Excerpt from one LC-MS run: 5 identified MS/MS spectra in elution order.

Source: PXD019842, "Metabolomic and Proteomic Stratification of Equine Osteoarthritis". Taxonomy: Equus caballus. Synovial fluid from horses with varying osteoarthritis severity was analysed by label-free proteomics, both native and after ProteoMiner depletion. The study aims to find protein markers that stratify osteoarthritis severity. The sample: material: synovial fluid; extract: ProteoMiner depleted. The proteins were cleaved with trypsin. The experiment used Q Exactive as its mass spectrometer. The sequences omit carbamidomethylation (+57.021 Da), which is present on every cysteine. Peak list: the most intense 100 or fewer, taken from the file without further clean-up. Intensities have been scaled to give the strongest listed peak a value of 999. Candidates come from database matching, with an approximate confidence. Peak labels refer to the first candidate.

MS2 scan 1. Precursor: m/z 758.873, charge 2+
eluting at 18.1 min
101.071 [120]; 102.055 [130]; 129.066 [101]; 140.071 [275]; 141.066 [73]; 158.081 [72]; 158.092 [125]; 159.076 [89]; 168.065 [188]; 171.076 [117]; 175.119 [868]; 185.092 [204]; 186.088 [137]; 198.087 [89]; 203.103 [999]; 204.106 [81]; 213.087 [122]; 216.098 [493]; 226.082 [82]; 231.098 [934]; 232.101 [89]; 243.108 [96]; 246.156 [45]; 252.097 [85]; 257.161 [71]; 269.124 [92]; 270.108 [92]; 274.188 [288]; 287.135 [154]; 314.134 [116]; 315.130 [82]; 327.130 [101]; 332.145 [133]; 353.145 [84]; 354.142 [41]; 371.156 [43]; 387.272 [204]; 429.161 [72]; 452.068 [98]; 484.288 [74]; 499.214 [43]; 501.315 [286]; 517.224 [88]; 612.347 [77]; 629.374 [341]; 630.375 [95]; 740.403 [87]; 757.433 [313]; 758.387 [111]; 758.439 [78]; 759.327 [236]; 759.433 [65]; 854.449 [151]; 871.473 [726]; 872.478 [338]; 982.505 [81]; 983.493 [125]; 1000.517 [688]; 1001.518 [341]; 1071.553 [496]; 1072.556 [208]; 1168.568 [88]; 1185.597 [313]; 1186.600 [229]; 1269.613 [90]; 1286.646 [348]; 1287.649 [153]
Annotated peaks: 101.071: immonium Q, 102.055: immonium E, 158.092: y1-NH3, 175.119: y1, 186.088: int NA, 198.087: int TN-H2O, 203.103: a2, 204.106: a2 13C, 213.087: b2-H2O, 216.098: int TN, 231.098: b2, 232.101: b2 13C, 243.108: int NQ, 257.161: y2-NH3, 269.124: int TNA-H2O, 274.188: y2, 287.135: int TNA, 314.134: b3-H2O, 315.130: int NAE, 332.145: b3, 387.272: y3, 429.161: b4-NH3, 484.288: y4-NH3, 499.214: b5-H2O, 501.315: y4, 517.224: b5, 612.347: y5-NH3, 629.374: y5, 630.375: y5 13C, 740.403: y6-NH3, 854.449: y7-NH3, 871.473: y7, 872.478: y7 13C, 982.505: y8-H2O, 983.493: y8-NH3, 1000.517: y8, 1001.518: y8 13C, 1071.553: y9, 1072.556: y9 13C, 1168.568: y10-NH3, 1185.597: y10, 1186.600: y10 13C, 1269.613: y11-NH3, 1286.646: y11, 1287.649: y11 13C
Sequences that fit:
- TETNAENQQNLVR 99%
Chemical formula: C60H101N21O25; Theoretical neutral mass: 1515.7277 Da; Explained intensity: 81%; Bonds covered: 10 of 12; Protein match: Coagulation factor X (F10, F6TDH5); Location: 223-235; Taxon: Equus caballus

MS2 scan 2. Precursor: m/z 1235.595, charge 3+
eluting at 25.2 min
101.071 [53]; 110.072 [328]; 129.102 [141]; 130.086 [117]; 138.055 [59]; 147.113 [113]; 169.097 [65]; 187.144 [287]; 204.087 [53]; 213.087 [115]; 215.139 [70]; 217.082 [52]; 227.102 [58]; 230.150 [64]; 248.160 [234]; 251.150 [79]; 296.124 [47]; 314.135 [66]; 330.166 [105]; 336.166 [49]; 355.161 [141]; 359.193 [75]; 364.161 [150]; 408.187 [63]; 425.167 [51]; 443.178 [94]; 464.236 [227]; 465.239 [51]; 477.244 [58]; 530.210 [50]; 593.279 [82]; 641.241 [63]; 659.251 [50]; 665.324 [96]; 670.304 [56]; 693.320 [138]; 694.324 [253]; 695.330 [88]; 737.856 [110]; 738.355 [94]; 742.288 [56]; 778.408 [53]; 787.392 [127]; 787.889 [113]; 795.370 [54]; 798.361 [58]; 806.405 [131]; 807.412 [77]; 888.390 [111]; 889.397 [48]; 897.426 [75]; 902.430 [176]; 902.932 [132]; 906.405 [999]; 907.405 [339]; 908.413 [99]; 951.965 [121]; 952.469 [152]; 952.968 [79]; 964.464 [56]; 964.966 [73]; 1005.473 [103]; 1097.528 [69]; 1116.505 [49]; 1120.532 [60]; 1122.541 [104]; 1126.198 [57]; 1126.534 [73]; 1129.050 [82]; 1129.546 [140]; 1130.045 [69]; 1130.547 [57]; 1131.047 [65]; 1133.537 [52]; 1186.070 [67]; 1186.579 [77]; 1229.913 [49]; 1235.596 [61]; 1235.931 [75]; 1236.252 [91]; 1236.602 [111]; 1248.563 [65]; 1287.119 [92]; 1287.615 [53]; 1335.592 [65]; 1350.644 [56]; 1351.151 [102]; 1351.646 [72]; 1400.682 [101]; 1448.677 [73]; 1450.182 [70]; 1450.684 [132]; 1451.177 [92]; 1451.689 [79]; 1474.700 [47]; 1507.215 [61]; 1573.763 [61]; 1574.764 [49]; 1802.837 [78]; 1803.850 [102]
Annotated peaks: 101.071: immonium Q, 110.072: immonium H, 129.102: y1-H2O, 130.086: y1-NH3, 147.113: y1, 169.097: int PA, 187.144: a2, 213.087: int DP, 215.139: b2, 217.082: int DT, 227.102: int PE, 230.150: y2-H2O, 248.160: y2, 251.150: int HL, 296.124: int PDT-H2O, 314.135: int PDT, 330.166: b3, 355.161: int PAAD, 359.193: y3-H2O, 364.161: int PEH, 443.178: int PDTE, 464.236: y4, 465.239: y4 13C, 477.244: int PEHL, 530.210: int PDTES, 593.279: y5, 659.251: int PDTESE, 665.324: a6, 693.320: b6, 694.324: y6, 695.330: y6 13C, 778.408: a7, 806.405: b7, 807.412: b7 13C, 888.390: y8-H2O, 889.397: y8-H2O 13C, 902.430: b16 2+, 902.932: b16 2+ 13C, 906.405: y8, 907.405: y8 13C, 908.413: y8 13C2, 951.965: b17 2+, 952.469: b17 2+ 13C, 952.968: b17 2+ 13C2, 1005.473: y9, 1116.505: y10-NH3, 1120.532: b21-NH3 2+, 1129.050: b21 2+, 1129.546: b21 2+ 13C, 1130.045: b21 2+ 13C2, 1130.547: b21 2+ 13C3, 1133.537: y10, 1229.913: precursor-NH3 3+, 1235.596: precursor 3+, 1235.931: precursor 3+ 13C, 1248.563: y11, 1335.592: y12, 1350.644: b25 2+, 1351.151: b25 2+ 13C, 1351.646: b25 2+ 13C2, 1448.677: y13, 1802.837: y17, 1803.850: b16
Sequences that fit:
- TLDPEHLGQNGVQREEVPAADLSDQVPDTESETK 99%
Chemical formula: C154H246N44O62; Theoretical neutral mass: 3703.7449 Da; Explained intensity: 73%; Bonds covered: 17 of 33; Protein match: Complement C3 (C3, A0A9L0RG95); Location: 1019-1052; Taxon: Equus caballus

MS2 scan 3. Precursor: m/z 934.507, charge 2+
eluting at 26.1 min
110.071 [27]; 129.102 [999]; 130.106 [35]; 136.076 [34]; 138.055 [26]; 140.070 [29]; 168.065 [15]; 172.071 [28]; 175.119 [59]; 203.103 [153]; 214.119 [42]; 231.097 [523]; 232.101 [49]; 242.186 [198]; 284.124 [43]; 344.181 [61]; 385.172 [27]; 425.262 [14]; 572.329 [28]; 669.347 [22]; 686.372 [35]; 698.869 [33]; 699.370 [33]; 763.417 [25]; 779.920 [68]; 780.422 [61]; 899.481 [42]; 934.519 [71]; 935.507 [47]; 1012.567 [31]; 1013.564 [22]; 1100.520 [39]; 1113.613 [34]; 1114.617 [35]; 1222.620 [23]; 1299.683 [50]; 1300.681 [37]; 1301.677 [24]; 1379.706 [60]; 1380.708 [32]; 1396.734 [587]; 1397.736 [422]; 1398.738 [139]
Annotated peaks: 110.071: immonium H, 175.119: y1, 203.103: a2, 214.119: int NV, 231.097: b2, 232.101: b2 13C, 242.186: int LK, 284.124: int PGE, 344.181: b3, 385.172: int PGET, 425.262: y3, 572.329: y4, 669.347: y5-NH3, 686.372: y5, 698.869: y12 2+, 699.370: y12 2+ 13C, 899.481: y7, 1012.567: y8, 1013.564: y8 13C, 1113.613: y9, 1114.617: y9 13C, 1299.683: y11, 1300.681: y11 13C, 1301.677: y11 13C2, 1379.706: y12-NH3, 1380.708: y12-NH3 13C, 1396.734: y12, 1397.736: y12 13C, 1398.738: y12 13C2
Sequences that fit:
- TELKPGETLNVNFHLR 99%
Chemical formula: C83H134N24O25; Theoretical neutral mass: 1866.9952 Da; Explained intensity: 66%; Bonds covered: 11 of 15; Protein match: Complement C3 (C3, A0A9L0RG95); Location: 535-550; Taxon: Equus caballus

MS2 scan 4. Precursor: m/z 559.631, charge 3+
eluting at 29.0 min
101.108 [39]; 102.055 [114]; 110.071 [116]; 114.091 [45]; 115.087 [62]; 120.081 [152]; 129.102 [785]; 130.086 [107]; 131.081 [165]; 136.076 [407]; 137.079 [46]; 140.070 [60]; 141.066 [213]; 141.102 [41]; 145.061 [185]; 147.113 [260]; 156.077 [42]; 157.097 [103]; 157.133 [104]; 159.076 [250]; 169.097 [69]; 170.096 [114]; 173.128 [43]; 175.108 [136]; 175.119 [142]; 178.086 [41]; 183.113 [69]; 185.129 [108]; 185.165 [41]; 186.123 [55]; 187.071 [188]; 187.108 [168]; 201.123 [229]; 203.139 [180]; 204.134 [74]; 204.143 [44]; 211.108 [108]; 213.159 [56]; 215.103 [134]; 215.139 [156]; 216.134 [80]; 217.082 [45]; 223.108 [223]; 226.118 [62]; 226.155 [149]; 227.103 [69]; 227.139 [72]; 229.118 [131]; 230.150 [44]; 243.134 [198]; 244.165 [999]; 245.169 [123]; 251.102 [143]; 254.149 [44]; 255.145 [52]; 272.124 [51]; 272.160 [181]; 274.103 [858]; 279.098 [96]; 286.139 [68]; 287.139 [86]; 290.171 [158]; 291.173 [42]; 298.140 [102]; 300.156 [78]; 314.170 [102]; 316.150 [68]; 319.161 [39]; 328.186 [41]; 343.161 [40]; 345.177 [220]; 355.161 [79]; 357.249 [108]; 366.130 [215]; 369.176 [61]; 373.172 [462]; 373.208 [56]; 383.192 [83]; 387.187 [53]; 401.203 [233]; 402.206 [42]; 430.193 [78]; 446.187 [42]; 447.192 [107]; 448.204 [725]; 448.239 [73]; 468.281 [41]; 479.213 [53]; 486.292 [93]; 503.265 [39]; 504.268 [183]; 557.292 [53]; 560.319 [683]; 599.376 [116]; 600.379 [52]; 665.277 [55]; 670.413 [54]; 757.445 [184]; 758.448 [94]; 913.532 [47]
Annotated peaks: 101.108: immonium K, 102.055: immonium E, 129.102: y1-H2O, 130.086: y1-NH3, 136.076: immonium Y, 137.079: immonium Y 13C, 147.113: y1, 159.076: a2, 187.071: b2, 226.155: y2-H2O, 227.139: y2-NH3, 244.165: y2, 245.169: y2 13C, 272.124: int DVG, 272.160: a3, 298.140: int DLS-H2O, 300.156: b3, 314.170: int ALE, 316.150: int DLS, 357.249: y3, 366.130: int SYD, 369.176: b4-H2O, 387.187: b4, 401.203: int SALE, 402.206: int SALE 13C, 468.281: y4-H2O, 479.213: int DLSY, 486.292: y4, 599.376: y5, 600.379: y5 13C, 665.277: b6, 670.413: y6, 757.445: y7, 758.448: y7 13C, 913.532: y9
Sequences that fit:
- ADLSYDVGVSALEIPK 99%
Chemical formula: C75H121N17O26; Theoretical neutral mass: 1675.8669 Da; Explained intensity: 39%; Bonds covered: 12 of 15; Protein match: Histidine-rich glycoprotein (hrg, A0A915VF08); Location: 223-238; Taxon: Equus caballus

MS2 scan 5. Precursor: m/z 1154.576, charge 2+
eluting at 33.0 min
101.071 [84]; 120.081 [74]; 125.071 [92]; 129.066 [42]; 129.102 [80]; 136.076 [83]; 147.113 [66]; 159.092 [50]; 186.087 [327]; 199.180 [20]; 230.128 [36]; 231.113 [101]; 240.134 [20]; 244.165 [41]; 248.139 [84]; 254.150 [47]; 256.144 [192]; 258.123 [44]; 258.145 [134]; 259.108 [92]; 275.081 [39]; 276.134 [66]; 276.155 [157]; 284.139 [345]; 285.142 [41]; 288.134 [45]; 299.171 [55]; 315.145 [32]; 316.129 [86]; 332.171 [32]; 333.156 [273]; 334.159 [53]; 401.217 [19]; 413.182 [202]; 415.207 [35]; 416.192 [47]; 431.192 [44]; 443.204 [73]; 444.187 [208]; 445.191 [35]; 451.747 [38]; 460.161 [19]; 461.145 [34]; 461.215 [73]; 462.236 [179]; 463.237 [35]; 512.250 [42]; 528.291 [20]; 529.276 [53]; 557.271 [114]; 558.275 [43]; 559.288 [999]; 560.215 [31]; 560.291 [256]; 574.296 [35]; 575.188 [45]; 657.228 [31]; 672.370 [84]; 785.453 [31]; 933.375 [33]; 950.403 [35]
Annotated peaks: 101.071: a1, 120.081: immonium F, 129.102: y1-H2O, 136.076: immonium Y, 147.113: y1, 159.092: immonium W, 186.087: int GQ, 248.139: a2, 256.144: int PW-CO, 258.123: b2-H2O, 258.145: y2-H2O, 259.108: b2-NH3, 275.081: int NC, 276.134: b2, 276.155: y2, 284.139: int PW, 285.142: int PW 13C, 299.171: int GQI, 315.145: b3-H2O, 316.129: b3-NH3, 333.156: b3, 334.159: b3 13C, 413.182: int PWE, 443.204: b4-H2O, 444.187: b4-NH3, 445.191: b4-NH3 13C, 460.161: int NCNA, 461.145: int CNAD, 461.215: b4, 462.236: y3, 463.237: y3 13C, 557.271: b5-NH3, 558.275: b5-NH3 13C, 559.288: y4, 560.291: y4 13C, 574.296: b5, 672.370: y5, 785.453: y6
Sequences that fit:
- QFGQILNCNADVYLIPWEK 99%
Chemical formula: C106H158N26O30S; Theoretical neutral mass: 2307.1358 Da; Explained intensity: 84%; Bonds covered: 10 of 18; Protein match: Thiol proteinase inhibitor (KNG1, A0A5F5PUE2); Location: 346-364; Taxon: Equus caballus